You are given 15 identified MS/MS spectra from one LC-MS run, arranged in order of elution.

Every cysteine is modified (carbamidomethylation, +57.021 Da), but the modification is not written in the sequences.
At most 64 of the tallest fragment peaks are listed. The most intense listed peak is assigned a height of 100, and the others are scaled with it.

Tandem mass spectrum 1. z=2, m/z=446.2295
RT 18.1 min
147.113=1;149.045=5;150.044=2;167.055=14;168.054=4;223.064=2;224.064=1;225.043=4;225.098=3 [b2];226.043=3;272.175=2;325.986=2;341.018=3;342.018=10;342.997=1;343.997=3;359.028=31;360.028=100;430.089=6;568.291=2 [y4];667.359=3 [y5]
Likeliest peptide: SHVMVYR, 0.90
Species: Phaffia rhodozyma

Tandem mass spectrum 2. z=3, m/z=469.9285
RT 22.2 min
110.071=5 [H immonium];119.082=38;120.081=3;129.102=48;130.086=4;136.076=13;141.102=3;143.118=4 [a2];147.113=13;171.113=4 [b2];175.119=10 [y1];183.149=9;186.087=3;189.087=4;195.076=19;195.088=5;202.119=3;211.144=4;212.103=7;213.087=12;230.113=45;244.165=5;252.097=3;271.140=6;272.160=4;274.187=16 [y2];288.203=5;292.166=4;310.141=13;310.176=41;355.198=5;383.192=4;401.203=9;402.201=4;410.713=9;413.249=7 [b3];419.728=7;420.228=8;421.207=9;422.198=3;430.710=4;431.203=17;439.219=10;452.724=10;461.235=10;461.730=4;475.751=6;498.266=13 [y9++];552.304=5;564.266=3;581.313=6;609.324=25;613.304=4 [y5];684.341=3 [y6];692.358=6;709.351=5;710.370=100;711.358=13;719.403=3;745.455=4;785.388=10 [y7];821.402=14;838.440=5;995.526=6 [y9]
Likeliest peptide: LGK(gg)PITASHDVR, 0.90
Species: Phaffia rhodozyma

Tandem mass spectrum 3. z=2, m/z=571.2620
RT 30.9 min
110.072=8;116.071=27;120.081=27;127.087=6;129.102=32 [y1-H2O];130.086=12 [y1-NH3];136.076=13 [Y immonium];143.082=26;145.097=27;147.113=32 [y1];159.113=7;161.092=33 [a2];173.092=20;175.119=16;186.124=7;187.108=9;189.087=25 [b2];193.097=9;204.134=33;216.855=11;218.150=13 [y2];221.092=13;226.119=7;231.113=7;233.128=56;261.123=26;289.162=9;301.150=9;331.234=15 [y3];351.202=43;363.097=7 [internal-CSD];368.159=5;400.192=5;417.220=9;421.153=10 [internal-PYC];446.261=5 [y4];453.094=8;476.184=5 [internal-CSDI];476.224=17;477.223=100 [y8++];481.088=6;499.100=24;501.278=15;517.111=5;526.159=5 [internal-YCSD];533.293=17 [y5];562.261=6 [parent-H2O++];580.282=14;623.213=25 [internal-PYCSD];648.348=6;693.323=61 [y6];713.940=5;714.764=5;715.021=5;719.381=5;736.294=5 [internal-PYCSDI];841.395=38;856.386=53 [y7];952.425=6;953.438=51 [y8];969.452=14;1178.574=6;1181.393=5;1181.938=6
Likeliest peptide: STPYCSDIAK, 0.99
Species: Phaffia rhodozyma

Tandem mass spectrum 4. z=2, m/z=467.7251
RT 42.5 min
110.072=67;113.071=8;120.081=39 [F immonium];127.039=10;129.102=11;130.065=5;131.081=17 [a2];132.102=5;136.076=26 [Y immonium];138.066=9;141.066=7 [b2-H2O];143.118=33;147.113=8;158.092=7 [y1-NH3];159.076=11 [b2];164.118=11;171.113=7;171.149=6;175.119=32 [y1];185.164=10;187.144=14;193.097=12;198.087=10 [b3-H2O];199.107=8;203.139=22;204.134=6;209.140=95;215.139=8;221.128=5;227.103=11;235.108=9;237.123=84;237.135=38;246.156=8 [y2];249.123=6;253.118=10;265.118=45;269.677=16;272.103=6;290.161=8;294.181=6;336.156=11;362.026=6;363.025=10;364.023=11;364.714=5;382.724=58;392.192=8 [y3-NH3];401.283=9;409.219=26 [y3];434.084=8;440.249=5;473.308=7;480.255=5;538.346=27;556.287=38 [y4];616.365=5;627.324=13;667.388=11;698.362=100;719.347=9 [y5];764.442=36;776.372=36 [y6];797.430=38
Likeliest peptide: GTGYFYAR, 0.99
Species: Phaffia rhodozyma

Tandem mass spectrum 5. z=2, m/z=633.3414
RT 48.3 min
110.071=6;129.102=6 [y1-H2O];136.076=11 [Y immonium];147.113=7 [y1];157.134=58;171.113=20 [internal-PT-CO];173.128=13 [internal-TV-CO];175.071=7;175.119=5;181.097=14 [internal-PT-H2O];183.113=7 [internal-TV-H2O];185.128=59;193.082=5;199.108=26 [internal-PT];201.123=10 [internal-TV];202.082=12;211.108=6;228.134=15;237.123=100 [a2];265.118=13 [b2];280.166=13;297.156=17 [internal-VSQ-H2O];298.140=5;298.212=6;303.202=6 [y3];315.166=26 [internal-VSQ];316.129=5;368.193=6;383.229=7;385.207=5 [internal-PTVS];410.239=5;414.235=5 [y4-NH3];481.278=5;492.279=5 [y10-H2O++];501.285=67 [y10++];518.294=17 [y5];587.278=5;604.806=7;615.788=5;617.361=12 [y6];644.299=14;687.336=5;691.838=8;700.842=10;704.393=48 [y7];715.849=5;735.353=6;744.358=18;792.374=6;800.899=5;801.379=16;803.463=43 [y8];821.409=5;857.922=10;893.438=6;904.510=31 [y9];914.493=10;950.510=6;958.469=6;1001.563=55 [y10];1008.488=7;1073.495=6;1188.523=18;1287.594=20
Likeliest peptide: TYPTVSVSQGVK, 0.99
Species: Phaffia rhodozyma

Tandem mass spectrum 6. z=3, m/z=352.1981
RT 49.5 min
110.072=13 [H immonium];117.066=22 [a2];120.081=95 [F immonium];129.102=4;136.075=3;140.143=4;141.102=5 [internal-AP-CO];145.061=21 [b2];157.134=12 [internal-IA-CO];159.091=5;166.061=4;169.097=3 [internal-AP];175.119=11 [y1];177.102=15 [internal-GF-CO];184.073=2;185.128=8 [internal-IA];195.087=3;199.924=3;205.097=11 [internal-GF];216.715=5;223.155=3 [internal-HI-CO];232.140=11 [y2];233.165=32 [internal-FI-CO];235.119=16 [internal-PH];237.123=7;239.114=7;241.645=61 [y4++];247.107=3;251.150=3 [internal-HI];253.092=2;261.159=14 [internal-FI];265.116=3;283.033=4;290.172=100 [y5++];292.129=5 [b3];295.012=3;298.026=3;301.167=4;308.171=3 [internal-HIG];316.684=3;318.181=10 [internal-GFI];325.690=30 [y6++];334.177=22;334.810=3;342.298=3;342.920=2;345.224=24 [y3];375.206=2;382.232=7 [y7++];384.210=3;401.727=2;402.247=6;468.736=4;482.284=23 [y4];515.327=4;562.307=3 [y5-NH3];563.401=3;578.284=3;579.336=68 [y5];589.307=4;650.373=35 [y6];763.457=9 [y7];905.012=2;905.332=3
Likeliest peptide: SGFIAPHIGR, 0.99
Species: Phaffia rhodozyma

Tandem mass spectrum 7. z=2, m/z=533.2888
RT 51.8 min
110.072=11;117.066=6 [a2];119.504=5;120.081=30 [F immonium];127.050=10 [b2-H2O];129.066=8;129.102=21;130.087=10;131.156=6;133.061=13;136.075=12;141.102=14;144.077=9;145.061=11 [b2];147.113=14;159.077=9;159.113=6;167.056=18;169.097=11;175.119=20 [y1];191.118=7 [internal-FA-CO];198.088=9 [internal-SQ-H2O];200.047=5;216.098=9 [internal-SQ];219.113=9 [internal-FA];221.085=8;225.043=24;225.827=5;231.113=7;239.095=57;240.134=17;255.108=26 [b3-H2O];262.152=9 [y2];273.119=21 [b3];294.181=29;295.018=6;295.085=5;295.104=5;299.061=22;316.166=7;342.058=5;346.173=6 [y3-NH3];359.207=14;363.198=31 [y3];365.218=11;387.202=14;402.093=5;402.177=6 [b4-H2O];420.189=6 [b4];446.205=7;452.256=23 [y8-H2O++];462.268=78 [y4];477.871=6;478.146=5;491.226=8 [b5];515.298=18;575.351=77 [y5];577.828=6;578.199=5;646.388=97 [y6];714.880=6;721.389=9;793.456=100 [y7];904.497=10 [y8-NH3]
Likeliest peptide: GSQFAIVTSR, 0.99
Species: Phaffia rhodozyma

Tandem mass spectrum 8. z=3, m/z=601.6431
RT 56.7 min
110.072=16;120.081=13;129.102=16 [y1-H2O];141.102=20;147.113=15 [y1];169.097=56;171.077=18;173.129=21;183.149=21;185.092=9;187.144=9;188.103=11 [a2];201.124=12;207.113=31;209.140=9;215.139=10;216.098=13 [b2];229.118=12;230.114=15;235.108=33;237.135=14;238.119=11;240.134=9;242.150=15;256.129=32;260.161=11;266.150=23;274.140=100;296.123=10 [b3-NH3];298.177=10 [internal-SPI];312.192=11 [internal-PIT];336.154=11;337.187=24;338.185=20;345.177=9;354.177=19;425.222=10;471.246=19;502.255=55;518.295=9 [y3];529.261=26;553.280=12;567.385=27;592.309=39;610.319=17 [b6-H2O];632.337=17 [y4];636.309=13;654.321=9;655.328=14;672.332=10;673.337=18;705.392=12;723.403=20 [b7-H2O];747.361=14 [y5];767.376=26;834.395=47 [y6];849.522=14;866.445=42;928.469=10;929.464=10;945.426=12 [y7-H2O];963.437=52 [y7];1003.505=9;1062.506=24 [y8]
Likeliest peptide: QSPITTLVESDNK(gg)EK, 0.98
Species: Phaffia rhodozyma

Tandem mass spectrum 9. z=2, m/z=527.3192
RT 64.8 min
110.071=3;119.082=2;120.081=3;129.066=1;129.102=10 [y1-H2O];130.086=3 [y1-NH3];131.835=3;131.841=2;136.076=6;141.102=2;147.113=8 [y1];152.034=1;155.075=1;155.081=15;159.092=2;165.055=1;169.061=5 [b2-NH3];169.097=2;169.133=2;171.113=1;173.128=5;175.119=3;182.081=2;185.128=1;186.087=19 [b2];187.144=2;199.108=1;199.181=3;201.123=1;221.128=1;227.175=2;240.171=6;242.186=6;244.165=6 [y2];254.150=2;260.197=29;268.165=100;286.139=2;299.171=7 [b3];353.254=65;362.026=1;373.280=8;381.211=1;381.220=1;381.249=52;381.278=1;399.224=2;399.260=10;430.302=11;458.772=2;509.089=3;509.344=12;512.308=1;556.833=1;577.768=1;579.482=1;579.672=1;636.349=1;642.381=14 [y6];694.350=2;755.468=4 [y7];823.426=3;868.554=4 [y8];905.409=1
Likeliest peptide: GQILPTSLPK, 0.90
Species: Phaffia rhodozyma

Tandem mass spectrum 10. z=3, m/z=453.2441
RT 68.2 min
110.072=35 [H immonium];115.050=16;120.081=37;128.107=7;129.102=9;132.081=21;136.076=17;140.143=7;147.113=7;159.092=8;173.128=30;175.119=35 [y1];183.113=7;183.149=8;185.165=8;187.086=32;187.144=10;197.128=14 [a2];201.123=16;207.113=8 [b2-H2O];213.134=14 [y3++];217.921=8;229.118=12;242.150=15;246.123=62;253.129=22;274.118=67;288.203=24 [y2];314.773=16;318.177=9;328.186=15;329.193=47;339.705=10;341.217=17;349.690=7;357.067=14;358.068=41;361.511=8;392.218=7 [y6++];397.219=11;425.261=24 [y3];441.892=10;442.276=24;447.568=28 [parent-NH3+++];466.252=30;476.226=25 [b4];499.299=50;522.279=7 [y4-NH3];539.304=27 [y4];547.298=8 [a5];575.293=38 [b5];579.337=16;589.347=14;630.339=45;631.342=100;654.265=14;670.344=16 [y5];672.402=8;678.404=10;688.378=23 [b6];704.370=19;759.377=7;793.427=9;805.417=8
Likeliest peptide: (pyro)-QLNHVLMNHIR, 0.99
Species: Phaffia rhodozyma

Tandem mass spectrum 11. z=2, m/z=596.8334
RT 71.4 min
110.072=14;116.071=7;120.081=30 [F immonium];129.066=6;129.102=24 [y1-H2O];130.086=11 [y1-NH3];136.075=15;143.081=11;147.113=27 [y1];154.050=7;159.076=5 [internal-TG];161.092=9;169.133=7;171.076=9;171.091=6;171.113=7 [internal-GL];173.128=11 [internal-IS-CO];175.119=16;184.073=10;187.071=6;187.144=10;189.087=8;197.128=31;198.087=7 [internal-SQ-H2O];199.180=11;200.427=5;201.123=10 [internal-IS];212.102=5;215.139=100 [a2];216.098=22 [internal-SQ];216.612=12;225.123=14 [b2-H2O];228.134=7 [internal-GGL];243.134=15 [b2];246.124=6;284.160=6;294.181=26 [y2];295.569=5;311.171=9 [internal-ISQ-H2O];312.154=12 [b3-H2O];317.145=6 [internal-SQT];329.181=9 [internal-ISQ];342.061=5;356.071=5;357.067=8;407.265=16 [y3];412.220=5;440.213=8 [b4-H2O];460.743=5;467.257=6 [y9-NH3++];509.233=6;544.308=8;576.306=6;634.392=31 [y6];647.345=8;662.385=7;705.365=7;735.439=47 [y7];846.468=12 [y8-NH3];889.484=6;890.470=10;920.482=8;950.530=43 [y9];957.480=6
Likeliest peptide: EISQTGGLLFK, 0.99
Species: Phaffia rhodozyma

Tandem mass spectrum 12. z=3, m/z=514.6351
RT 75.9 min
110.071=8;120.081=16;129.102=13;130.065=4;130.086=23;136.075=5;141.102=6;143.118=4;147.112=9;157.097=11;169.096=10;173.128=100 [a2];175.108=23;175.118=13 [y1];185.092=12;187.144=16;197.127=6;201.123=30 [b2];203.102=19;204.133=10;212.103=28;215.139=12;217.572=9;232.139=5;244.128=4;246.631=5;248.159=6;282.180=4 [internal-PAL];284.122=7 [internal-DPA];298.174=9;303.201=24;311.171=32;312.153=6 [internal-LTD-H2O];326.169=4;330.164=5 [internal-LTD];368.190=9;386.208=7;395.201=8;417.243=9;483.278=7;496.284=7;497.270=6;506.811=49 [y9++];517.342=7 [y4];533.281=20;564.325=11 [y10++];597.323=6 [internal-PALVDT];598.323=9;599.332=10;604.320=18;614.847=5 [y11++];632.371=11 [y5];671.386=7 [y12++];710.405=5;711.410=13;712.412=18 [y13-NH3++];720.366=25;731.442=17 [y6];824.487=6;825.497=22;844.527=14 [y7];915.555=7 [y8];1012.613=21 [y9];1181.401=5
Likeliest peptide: TVLTDPALVDTLKR, 0.99
Species: Phaffia rhodozyma

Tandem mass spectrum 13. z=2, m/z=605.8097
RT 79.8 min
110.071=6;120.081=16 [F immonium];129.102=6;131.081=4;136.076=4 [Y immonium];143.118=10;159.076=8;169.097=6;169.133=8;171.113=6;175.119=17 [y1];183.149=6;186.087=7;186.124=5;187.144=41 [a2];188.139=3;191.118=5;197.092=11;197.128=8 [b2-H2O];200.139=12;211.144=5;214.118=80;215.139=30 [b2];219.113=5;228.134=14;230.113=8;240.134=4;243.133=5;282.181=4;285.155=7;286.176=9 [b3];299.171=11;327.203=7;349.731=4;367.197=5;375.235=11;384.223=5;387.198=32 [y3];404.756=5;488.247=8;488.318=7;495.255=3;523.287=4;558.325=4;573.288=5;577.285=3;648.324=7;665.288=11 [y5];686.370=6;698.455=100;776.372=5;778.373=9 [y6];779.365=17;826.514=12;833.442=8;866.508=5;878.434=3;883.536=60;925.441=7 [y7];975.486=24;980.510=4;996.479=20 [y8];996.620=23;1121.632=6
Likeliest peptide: TIAFIYDPDR, 0.99
Species: Phaffia rhodozyma
Further peaks fit a co-eluting peptide: VNIGQPIISIR [z=2] - 214.118 is b2; 327.203 is b3; 375.235 is y3; 384.223 is b4; 488.318 is y4; 698.455 is y6; 826.514 is y7; 883.536 is y8; 996.620 is y9

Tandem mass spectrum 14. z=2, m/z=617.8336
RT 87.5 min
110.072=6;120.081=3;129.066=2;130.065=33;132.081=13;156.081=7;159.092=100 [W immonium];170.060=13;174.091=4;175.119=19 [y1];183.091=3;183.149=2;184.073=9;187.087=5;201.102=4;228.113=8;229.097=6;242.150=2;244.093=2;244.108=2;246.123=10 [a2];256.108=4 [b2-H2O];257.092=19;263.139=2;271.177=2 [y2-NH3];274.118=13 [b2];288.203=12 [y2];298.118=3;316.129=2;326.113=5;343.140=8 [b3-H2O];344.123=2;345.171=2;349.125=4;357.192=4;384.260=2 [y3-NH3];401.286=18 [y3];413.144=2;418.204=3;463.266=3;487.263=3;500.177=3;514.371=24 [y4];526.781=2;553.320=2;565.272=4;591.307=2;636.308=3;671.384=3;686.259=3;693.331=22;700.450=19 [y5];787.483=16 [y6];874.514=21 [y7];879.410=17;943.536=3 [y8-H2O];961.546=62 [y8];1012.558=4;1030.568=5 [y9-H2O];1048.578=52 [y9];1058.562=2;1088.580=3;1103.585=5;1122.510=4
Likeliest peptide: WSSSSWLLLR, 0.99
Species: Phaffia rhodozyma

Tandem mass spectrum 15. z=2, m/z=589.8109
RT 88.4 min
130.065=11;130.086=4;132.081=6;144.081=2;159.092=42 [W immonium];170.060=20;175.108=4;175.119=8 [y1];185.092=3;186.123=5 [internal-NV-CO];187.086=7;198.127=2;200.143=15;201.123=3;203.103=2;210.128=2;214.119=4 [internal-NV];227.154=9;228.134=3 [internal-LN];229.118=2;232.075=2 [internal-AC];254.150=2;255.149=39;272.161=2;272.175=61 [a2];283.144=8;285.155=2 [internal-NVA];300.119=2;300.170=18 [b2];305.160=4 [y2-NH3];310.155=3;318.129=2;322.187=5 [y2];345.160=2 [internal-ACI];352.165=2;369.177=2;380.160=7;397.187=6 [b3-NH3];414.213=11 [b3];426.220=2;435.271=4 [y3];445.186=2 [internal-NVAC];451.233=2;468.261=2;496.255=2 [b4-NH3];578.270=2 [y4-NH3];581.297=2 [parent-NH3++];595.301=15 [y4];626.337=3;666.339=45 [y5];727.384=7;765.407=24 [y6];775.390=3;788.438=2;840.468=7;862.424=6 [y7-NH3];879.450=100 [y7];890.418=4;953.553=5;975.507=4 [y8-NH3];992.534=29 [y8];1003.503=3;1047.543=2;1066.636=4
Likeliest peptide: WLNVACIFR, 0.99
Species: Phaffia rhodozyma

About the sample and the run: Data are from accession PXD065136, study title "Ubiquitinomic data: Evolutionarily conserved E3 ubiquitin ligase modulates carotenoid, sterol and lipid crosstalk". The sample was obtained from Phaffia rhodozyma. Sample conditions: strain: CBS 6938; genotype: wild type; material: cells; time: 12 h culture; extract: K-ε-GG ubiquitin remnant peptide enrichment. Digestion: trypsin. Tandem mass spectra were obtained on Q Exactive HF-X by means of HCD fragmentation.